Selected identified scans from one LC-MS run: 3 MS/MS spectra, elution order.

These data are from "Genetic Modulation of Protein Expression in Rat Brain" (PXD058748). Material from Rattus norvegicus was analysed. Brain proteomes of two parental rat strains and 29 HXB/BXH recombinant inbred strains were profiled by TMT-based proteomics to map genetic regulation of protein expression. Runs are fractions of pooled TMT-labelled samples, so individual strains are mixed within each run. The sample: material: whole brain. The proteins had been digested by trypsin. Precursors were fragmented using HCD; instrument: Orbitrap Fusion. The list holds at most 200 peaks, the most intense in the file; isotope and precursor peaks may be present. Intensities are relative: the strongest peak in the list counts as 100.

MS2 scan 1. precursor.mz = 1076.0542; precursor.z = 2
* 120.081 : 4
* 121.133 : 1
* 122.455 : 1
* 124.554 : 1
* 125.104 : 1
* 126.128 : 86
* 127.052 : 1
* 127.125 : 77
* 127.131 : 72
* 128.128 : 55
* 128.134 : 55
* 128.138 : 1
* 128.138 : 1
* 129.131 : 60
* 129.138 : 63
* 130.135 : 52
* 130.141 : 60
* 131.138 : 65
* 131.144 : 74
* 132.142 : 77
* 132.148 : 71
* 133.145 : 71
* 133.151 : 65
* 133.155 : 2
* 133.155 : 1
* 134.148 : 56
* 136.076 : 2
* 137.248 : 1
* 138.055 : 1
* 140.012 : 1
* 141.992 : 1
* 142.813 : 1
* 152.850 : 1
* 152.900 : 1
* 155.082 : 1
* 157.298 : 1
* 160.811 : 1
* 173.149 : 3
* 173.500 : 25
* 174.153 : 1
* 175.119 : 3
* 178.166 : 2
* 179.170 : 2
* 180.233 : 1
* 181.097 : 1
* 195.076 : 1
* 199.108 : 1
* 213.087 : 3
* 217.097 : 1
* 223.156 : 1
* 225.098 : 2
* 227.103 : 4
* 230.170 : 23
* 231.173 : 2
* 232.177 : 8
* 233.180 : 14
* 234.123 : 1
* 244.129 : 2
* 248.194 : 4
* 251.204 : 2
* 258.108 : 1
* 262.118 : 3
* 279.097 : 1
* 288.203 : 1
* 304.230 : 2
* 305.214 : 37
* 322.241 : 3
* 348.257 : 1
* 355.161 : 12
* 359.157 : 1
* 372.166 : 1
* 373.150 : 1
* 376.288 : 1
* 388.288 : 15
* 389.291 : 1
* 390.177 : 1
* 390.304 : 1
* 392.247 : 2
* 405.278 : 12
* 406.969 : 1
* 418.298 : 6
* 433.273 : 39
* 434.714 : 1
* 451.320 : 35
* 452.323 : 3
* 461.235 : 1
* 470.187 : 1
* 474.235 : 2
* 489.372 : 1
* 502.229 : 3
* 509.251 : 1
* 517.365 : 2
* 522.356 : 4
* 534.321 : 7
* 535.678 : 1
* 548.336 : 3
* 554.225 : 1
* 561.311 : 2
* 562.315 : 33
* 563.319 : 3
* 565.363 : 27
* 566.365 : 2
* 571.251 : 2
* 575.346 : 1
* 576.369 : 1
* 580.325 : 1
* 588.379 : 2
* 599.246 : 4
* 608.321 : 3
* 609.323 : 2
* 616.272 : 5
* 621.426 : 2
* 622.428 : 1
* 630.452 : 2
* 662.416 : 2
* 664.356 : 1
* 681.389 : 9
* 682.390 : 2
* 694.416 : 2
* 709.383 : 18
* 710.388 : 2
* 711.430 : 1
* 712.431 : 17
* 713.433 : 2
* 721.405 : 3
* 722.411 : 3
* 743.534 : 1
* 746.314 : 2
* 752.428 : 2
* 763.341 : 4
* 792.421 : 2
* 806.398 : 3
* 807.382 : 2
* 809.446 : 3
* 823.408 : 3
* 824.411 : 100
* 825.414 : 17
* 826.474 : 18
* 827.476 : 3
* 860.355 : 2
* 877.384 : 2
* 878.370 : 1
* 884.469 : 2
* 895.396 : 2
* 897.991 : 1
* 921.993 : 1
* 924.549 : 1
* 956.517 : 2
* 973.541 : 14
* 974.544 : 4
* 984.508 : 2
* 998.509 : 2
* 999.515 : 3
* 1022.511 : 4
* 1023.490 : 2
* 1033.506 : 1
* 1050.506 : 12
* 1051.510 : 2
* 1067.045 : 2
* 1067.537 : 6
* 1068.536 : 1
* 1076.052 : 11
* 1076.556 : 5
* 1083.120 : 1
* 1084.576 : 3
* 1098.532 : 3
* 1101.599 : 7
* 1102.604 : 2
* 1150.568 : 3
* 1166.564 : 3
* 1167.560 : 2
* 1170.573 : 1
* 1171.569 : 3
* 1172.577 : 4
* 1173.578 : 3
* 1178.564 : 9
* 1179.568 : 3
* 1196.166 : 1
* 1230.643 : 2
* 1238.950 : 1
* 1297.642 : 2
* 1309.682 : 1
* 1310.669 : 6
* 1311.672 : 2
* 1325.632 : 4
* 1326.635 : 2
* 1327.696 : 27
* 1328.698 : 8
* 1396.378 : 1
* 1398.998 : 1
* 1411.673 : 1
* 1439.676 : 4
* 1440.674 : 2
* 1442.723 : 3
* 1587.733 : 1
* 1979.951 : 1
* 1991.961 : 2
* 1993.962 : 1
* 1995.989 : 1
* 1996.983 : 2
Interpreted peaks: 451.320 (y1 +K(tmtpro)), 565.363 (y2 +N), 712.431 (y3 +F), 826.474 (y4 +N), 973.541 (y5 +F), 1101.599 (y6 +Q), 1230.643 (y7 +E), 1327.696 (y8 +P), 664.356 (y8(2+)), 1442.723 (y9 +D), 433.273 (b1 +(tmtpro)-Q), 562.315 (b2 +E), 709.383 (b3 +F), 824.411 (b4 +D), 1050.506 (b6 +PE), 1178.564 (b7 +Q), 1325.632 (b8 +F), 1439.676 (b9 +N), 548.336 (y2-17), 694.416 (y3-18), 809.446 (y4-17), 956.517 (y5-17), 1084.576 (y6-17), 1309.682 (y8-18), 1310.669 (y8-17), 806.398 (b4-18), 807.382 (b4-17), 405.278 (a1), 534.321 (a2), 681.389 (a3), 1022.511 (a6), 1150.568 (a7), 1297.642 (a8), 1411.673 (a9), 1067.045 (p-18(2+)), 1067.537 (p-17(2+)), 1076.052 (p(2+)), 199.108 (int. PE-28), 213.087 (int. DP), 227.103 (int. PE), 234.123 (int. FN-28), 258.108 (int. EQ), 262.118 (int. FN), 355.161 (int. PEQ), 390.177 (int. QFN), 470.187 (int. DPEQ), 502.229 (int. PEQF), 616.272 (int. PEQFN), 763.341 (int. PEQFNF), 120.081 (F immonium), 305.214 (whole tag), 126.128 (tag reporter), 127.125 (tag reporter), 127.131 (tag reporter), 128.128 (tag reporter), 128.134 (tag reporter), 128.138 (tag reporter), 128.138 (tag reporter), 129.131 (tag reporter), 129.138 (tag reporter), 130.135 (tag reporter), 130.141 (tag reporter), 131.138 (tag reporter), 131.144 (tag reporter), 132.142 (tag reporter), 132.148 (tag reporter), 133.145 (tag reporter), 133.151 (tag reporter), 133.155 (tag reporter), 133.155 (tag reporter), 134.148 (tag reporter), 452.323 (y1+i), 563.319 (b2+i), 566.365 (y2+i), 682.390 (a3+i), 710.388 (b3+i), 713.433 (y3+i), 825.414 (b4+i), 827.476 (y4+i), 974.544 (y5+i), 1051.510 (b6+i), 1076.556 (p(2+)+i), 1102.604 (y6+i), 1179.568 (b7+i), 1311.672 (y8-17+i), 1326.635 (b8+i), 1328.698 (y8+i), 1440.674 (b9+i)
Sequence: (tmtpro)-QEFDPEQFNFNK(tmtpro)
Posterior probability: 0.99
Theoretical neutral mass: 2150.0930 Da

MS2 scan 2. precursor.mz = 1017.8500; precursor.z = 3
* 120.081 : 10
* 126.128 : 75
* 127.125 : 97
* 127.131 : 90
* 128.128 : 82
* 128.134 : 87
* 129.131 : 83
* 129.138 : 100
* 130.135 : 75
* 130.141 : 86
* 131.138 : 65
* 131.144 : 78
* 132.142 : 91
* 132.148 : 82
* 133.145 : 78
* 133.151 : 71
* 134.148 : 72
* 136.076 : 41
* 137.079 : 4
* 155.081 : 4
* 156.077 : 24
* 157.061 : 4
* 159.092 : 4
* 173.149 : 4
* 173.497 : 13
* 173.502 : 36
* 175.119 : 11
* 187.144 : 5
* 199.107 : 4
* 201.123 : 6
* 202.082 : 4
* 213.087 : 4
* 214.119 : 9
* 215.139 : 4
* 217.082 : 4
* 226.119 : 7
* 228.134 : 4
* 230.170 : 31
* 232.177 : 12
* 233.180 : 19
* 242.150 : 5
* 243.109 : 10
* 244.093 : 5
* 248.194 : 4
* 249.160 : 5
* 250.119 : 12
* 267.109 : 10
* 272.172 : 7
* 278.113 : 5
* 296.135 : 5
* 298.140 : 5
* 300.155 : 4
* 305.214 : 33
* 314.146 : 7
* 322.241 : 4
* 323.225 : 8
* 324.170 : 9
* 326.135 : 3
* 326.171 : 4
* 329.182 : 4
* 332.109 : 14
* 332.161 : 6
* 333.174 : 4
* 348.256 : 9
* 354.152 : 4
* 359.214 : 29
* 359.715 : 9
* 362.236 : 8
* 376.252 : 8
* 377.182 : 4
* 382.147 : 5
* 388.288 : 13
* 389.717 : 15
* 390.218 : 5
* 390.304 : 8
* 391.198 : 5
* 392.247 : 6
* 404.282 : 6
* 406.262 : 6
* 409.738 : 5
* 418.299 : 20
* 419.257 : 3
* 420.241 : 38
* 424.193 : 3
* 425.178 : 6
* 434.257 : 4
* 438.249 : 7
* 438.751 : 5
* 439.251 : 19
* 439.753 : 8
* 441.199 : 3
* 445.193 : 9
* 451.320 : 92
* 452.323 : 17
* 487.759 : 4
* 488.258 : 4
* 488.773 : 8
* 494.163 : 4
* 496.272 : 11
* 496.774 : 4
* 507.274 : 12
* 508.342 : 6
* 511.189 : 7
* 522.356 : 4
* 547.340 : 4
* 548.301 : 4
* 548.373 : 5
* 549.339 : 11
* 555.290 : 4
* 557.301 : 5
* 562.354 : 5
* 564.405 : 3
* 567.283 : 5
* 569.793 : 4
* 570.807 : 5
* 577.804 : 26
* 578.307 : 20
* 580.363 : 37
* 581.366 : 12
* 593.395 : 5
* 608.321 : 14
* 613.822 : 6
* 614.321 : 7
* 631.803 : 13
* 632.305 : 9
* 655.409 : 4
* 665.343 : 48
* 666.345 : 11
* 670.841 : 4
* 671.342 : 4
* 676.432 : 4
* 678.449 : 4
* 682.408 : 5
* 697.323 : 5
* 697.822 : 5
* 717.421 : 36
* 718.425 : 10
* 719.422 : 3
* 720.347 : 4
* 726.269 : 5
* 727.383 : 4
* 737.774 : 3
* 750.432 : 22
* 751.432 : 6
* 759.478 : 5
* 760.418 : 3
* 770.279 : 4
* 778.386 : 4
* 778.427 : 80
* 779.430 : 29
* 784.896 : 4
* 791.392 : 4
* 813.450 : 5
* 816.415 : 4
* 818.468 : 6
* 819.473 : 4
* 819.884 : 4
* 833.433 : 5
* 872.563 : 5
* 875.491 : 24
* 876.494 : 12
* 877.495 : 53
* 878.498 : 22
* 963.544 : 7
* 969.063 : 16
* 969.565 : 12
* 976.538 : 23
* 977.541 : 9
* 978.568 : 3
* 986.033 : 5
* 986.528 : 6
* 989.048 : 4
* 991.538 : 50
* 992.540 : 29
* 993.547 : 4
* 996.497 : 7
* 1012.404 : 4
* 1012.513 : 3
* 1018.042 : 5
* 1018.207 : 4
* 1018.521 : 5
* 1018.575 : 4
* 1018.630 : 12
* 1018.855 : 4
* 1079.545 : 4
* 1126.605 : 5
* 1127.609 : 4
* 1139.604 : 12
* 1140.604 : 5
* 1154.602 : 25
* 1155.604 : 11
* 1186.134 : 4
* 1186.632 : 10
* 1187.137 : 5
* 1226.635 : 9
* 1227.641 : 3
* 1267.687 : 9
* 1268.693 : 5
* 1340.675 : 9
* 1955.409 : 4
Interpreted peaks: 451.320 (y1 +K(tmtpro)), 580.363 (y2 +E), 717.421 (y3 +H), 359.214 (y3(2+)), 818.468 (y4 +T), 409.738 (y4(2+)), 875.491 (y5 +G), 438.249 (y5(2+)), 976.538 (y6 +T), 488.773 (y6(2+)), 1139.604 (y7 +Y), 1226.635 (y8 +S), 613.822 (y8(2+)), 1340.675 (y9 +N), 670.841 (y9(2+)), 727.383 (y10(2+) +L), 784.896 (y11(2+) +D), 420.241 (b1 +(tmtpro)-D), 507.274 (b2 +S), 608.321 (b3 +T), 665.343 (b4 +G), 778.427 (b5 +L), 877.495 (b6 +V), 991.538 (b7 +N), 1154.602 (b8 +Y), 1267.687 (b9 +L), 562.354 (y2-18), 760.418 (b5-18), 392.247 (a1), 750.432 (a5), 963.544 (a7), 1126.605 (a8), 187.144 (int. LT-28), 202.082 (int. NS), 214.119 (int. VN), 215.139 (int. LT), 217.082 (int. TD), 228.134 (int. LN), 250.119 (int. NY-28), 267.109 (int. HE), 278.113 (int. NY), 296.135 (int. GTH), 332.109 (int. TDD), 377.182 (int. VNY), 391.198 (int. NYL), 425.178 (int. GTHE), 445.193 (int. LTDD), 136.076 (Y immonium), 305.214 (whole tag), 126.128 (tag reporter), 127.125 (tag reporter), 127.131 (tag reporter), 128.128 (tag reporter), 128.134 (tag reporter), 129.131 (tag reporter), 129.138 (tag reporter), 130.135 (tag reporter), 130.141 (tag reporter), 131.138 (tag reporter), 131.144 (tag reporter), 132.142 (tag reporter), 132.148 (tag reporter), 133.145 (tag reporter), 133.151 (tag reporter), 134.148 (tag reporter), 137.079 (Y immonium+i), 359.715 (y3(2+)+i), 438.751 (y5(2+)+i), 452.323 (y1+i), 581.366 (y2+i), 614.321 (y8(2+)+i), 666.345 (b4+i), 671.342 (y9(2+)+i), 718.425 (y3+i), 719.422 (y3+2i), 751.432 (a5+i), 779.430 (b5+i), 819.473 (y4+i), 876.494 (y5+i), 878.498 (b6+i), 977.541 (y6+i), 992.540 (b7+i), 993.547 (b7+2i), 1127.609 (a8+i), 1140.604 (y7+i), 1155.604 (b8+i), 1227.641 (y8+i), 1268.693 (b9+i)
Sequence: (tmtpro)-DSTGLVNYLTDDLNSYTGTHEK(tmtpro)
Posterior probability: 0.99
Theoretical neutral mass: 3050.5330 Da

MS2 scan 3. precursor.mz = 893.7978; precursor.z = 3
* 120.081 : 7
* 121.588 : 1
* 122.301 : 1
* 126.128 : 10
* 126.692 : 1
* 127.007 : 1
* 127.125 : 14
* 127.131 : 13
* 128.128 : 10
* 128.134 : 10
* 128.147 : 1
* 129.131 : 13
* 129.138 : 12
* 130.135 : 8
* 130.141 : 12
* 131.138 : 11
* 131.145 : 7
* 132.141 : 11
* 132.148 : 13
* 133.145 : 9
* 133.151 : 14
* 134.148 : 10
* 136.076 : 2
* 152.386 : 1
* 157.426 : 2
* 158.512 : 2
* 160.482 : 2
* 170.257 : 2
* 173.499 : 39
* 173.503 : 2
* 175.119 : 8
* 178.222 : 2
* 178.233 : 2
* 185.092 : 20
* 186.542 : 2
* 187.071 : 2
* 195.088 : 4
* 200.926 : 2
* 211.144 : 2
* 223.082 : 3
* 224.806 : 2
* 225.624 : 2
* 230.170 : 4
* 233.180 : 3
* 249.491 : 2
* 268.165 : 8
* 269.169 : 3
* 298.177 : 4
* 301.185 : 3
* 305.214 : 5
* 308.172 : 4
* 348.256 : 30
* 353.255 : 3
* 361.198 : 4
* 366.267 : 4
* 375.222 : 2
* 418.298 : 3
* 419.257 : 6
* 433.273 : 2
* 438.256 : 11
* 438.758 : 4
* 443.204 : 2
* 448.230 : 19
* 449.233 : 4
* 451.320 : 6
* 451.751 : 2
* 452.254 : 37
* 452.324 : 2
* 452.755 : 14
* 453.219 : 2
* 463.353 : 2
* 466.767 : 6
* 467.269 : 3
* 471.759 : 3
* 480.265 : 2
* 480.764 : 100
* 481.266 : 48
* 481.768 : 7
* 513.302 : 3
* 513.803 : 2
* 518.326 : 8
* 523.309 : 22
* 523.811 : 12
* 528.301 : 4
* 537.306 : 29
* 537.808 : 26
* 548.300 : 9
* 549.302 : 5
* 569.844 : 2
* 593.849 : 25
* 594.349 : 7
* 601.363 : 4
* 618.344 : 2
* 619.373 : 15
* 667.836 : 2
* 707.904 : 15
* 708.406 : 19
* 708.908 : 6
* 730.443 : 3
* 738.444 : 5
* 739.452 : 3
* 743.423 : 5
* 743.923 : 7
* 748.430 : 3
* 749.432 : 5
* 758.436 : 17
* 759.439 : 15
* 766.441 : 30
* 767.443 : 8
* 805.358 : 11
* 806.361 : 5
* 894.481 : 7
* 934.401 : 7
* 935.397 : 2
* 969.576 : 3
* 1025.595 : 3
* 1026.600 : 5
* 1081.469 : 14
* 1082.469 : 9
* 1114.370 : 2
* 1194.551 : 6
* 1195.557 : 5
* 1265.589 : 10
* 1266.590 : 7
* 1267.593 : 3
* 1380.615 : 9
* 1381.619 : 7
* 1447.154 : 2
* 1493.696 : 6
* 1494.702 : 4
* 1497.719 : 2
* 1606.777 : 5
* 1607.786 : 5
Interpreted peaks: 175.119 (y1 +R), 361.198 (y2 +W), 448.230 (y3 +S), 805.358 (y7), 934.401 (y8 +E), 1081.469 (y9 +F), 1194.551 (y10 +L), 1265.589 (y11 +A), 1380.615 (y12 +D), 1493.696 (y13 +L), 1606.777 (y14 +L), 419.257 (b1 +(tmtpro)-N), 518.326 (b2 +V), 619.373 (b3 +T), 766.441 (b4 +F), 452.254 (b5(2+) +H), 480.764 (b6(2+) +G), 537.306 (b7(2+) +I), 593.849 (b8(2+) +L), 707.904 (b10(2+) +LD), 743.423 (b11(2+) +A), 601.363 (b3-18), 748.430 (b4-18), 471.759 (b6-18(2+)), 528.301 (b7-18(2+)), 738.444 (a4), 187.071 (int. DA), 195.088 (int. HG), 308.172 (int. HGI), 443.204 (int. TFHG), 120.081 (F immonium), 305.214 (whole tag), 126.128 (tag reporter), 127.125 (tag reporter), 127.131 (tag reporter), 128.128 (tag reporter), 128.134 (tag reporter), 129.131 (tag reporter), 129.138 (tag reporter), 130.135 (tag reporter), 130.141 (tag reporter), 131.138 (tag reporter), 131.145 (tag reporter), 132.141 (tag reporter), 132.148 (tag reporter), 133.145 (tag reporter), 133.151 (tag reporter), 134.148 (tag reporter), 449.233 (y3+i), 452.755 (b5(2+)+i), 481.266 (b6(2+)+i), 481.768 (b6(2+)+2i), 537.808 (b7(2+)+i), 594.349 (b8(2+)+i), 708.406 (b10(2+)+i), 708.908 (b10(2+)+2i), 739.452 (a4+i), 743.923 (b11(2+)+i), 767.443 (b4+i), 806.361 (y7+i), 935.397 (y8+i), 1082.469 (y9+i), 1195.557 (y10+i), 1266.590 (y11+i), 1267.593 (y11+2i), 1381.619 (y12+i), 1494.702 (y13+i), 1607.786 (y14+i)
Sequence: (tmtpro)-NVTFHGILLDALFEGANDSWR
Posterior probability: 0.99
Theoretical neutral mass: 2678.3777 Da